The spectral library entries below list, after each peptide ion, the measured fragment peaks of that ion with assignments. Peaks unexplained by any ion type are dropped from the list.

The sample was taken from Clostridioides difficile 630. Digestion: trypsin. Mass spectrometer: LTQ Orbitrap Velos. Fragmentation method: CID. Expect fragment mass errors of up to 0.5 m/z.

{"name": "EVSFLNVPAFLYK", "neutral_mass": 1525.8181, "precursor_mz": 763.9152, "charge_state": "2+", "peaks": [[738.47, 100, "y6"], [951.45, 83, "y8"], [837.59, 37, "y7"], [1064.66, 30, "y9"], [789.52, 21, "b7"], [650.00, 16, "y11^2+"], [558.36, 15, "b5-H2O"], [1298.82, 14, "y11"], [771.46, 14, "b7-H2O"], [576.39, 12, "b5"], [1104.65, 10, "b10"], [1217.79, 10, "b11"], [1211.75, 10, "y10"], [952.51, 8, "y8 M+1"]]}
Confidence in the match: very strong, 99%

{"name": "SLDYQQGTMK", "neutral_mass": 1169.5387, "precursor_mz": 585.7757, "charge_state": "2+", "peaks": [[970.49, 100, "y8"], [576.89, 65, "precursor-H2O^2+"], [855.45, 31, "y7"], [564.24, 25, "y5"], [971.52, 24, "y8 M+1"], [692.41, 23, "y6"], [485.94, 22, "y8^2+"], [316.16, 16, "b3"], [436.28, 16, "y4"], [173.18, 12, "a2"], [201.08, 12, "b2"], [856.47, 8, "y7 M+1"], [479.16, 7, "b4"], [735.40, 7, "b6"], [607.27, 5, "b5"], [693.42, 5, "y6 M+1"], [379.25, 5, "y3"], [1024.52, 5, "b9"], [451.26, 5, "a4"], [893.46, 4, "b8"], [792.53, 4, "b7"], [565.43, 4, "y5 M+1"], [542.45, 4, "y9^2+"], [278.22, 3, "y2"], [1006.54, 3, "b9-H2O"], [547.23, 3, "y5-NH3"], [875.58, 3, "b8-H2O"], [675.35, 2, "y6-NH3"], [736.49, 2, "b6 M+1"], [437.29, 2, "y4 M+1"], [1025.48, 1, "b9 M+1"]]}
Confidence in the match: very strong, 99%